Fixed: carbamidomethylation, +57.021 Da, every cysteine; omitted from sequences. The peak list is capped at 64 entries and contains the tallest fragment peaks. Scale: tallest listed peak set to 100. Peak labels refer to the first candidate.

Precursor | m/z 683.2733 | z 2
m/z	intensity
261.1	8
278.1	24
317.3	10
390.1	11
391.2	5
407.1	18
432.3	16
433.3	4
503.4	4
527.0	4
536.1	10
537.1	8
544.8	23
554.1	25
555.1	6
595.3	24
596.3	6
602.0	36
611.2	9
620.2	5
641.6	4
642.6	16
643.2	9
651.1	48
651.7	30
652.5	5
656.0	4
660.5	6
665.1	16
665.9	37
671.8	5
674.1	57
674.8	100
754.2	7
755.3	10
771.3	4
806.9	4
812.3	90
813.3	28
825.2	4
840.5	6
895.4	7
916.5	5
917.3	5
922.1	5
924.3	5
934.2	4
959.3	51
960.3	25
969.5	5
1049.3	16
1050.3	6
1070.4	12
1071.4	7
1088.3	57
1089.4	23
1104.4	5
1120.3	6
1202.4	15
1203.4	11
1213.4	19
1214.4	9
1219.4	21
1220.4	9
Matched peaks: 261.1 [b2-NH3+], 278.1 [b2+], 317.3 [y3+], 390.1 [b3-NH3+], 407.1 [b3+], 432.3 [y4+], 433.3 [y4+ isotope], 536.1 [b4-H2O+], 544.8 [y9++], 554.1 [b4+], 555.1 [b4+ isotope], 595.3 [y5+], 596.3 [y5+ isotope], 602.0 [y10++], 611.2 [b5+], 674.1 [precursor-H2O++], 754.2 [b6-NH3+], 755.3 [y6+], 771.3 [b6+], 812.3 [y7+], 813.3 [y7+ isotope], 917.3 [b7-NH3+], 934.2 [b7+], 959.3 [y8+], 960.3 [y8+ isotope], 1049.3 [b8+], 1050.3 [b8+ isotope], 1070.4 [y9-H2O+], 1088.3 [y9+], 1089.4 [y9+ isotope], 1120.3 [b9+], 1202.4 [y10+ or b10-NH3+], 1219.4 [b10+], 1220.4 [b10+ isotope]
Best hit: YNEM(+15.99)GCYDAVK - confident
Modified residues: oxidation on M4; Formula: C57H84N14O21S2; Monoisotopic mass: 1364.5377 Da; Explained intensity: 63%; Neutral mass: 1364.532 Da; Order taken from the database: none

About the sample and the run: The sample material stems from Magallana gigas. Recorded for this sample: material: gill mitochondria; extract: phosphoprotein-enriched mitochondrial proteins. Digest: trypsin. Low-resolution MS/MS; allow 0.5 m/z on fragment masses.